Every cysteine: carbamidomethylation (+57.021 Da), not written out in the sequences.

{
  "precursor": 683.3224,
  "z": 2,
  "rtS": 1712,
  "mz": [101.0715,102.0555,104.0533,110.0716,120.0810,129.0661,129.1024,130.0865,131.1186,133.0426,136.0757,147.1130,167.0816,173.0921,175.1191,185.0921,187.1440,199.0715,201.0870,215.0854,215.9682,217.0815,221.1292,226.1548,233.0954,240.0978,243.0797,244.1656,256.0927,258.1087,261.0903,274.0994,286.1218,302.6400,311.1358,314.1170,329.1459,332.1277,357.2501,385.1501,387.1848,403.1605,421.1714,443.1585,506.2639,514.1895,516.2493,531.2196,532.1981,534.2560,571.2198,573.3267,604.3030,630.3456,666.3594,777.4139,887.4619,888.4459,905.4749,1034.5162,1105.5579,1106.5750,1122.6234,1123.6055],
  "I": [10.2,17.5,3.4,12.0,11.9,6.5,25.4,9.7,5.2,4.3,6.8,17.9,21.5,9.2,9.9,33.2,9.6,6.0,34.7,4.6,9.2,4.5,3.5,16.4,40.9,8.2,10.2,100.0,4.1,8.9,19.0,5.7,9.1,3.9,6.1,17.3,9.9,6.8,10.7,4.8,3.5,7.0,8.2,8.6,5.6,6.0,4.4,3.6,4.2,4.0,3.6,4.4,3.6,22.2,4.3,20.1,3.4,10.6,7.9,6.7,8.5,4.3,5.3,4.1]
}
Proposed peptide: EMAEQFGSEIPK - 0.99
Monoisotopic mass: 1364.6282 Da | Intensity explained: 71% | Taxon: Echinococcus multilocularis | Measured neutral mass: 1364.630 Da | Order not fixed by the main ion series: E1-M2, S8-E9
Fragment assignments: 101.0715 [immonium Q]; 102.0555 [a1]; 104.0533 [immonium M]; 120.0810 [immonium F]; 129.1024 [y1-H2O]; 130.0865 [y1-NH3]; 147.1130 [y1]; 173.0921 [internal-AE-CO]; 199.0715 [internal-SE-H2O]; 201.0870 [internal-AE]; 217.0815 [internal-SE]; 226.1548 [y2-H2O]; 233.0954 [a2]; 240.0978 [internal-EQ-H2O]; 243.0797 [b2-H2O]; 244.1656 [y2]; 258.1087 [internal-EQ]; 261.0903 [b2]; 311.1358 [internal-AEQ-H2O]; 314.1170 [b3-H2O]; 329.1459 [internal-AEQ]; 332.1277 [b3]; 357.2501 [y3]; 387.1848 [internal-GSEI]; 421.1714 [internal-FGSE]; 443.1585 [b4-H2O]; 571.2198 [b5-H2O]; 573.3267 [y5]; 630.3456 [y6]; 777.4139 [y7]; 887.4619 [y8-H2O]; 888.4459 [y8-NH3]; 905.4749 [y8]; 1034.5162 [y9]; 1105.5579 [y10]

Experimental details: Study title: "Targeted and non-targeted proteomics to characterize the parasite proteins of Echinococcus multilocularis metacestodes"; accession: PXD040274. Sampled organism(s): Echinococcus multilocularis. Sample conditions: material: metacestode vesicle tissue; method: nanoLC C18, Q Exactive, data-dependent label-free. Proteolysis: trypsin. The fragments were produced by HCD.